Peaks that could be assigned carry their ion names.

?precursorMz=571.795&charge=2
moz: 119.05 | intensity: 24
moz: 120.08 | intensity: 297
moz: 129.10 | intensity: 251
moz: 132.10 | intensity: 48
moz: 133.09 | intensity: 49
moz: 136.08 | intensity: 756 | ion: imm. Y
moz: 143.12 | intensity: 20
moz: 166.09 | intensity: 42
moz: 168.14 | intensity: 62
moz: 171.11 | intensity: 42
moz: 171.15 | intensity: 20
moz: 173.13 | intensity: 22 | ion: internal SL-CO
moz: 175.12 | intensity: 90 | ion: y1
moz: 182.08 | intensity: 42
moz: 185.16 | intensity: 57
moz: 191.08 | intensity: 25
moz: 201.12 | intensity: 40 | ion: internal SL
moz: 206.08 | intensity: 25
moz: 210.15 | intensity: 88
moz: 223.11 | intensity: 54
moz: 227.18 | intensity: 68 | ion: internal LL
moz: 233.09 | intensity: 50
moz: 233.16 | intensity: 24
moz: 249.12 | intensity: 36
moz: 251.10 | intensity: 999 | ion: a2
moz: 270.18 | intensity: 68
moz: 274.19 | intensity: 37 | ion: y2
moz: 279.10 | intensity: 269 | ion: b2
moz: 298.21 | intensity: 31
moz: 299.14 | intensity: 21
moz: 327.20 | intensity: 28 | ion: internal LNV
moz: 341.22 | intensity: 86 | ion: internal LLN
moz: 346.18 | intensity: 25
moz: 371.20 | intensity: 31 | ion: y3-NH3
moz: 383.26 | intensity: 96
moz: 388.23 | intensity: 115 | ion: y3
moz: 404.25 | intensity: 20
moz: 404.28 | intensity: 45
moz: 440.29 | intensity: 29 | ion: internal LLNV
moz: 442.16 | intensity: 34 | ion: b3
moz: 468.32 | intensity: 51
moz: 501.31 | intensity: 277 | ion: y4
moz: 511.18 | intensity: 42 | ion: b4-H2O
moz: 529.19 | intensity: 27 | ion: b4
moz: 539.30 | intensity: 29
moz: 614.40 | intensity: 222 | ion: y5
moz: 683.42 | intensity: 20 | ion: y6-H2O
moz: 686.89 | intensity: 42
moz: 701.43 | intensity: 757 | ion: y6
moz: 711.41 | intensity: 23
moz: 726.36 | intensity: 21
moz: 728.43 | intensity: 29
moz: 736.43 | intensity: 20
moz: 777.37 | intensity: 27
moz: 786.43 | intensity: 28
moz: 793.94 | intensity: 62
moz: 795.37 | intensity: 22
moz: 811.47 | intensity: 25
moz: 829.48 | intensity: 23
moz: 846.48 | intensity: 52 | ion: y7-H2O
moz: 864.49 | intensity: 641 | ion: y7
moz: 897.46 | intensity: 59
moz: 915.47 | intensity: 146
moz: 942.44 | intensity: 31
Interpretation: DYYSLLNVR
P(correct): 99%
Chemical formula: C52H79N13O16; Theoretical neutral mass: 1141.5768 Da; Bonds covered: 7 of 8; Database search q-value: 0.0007; Species: Homo sapiens; Stretches of unproven order: D1-Y2

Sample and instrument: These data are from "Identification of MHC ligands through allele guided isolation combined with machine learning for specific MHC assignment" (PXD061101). The biological material was derived from Homo sapiens. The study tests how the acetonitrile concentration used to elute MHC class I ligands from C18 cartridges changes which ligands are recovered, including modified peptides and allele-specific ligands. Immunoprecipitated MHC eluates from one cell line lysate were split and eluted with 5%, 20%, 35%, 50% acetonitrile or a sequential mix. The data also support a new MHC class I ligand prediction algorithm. Sample conditions: strain: LP-1; material: cell line MHC class I immunopeptides; extract: 50% acetonitrile C18 elution. Was there a digestion step? No, the peptides were measured without protease treatment. Which instrument and fragmentation? Q Exactive and HCD.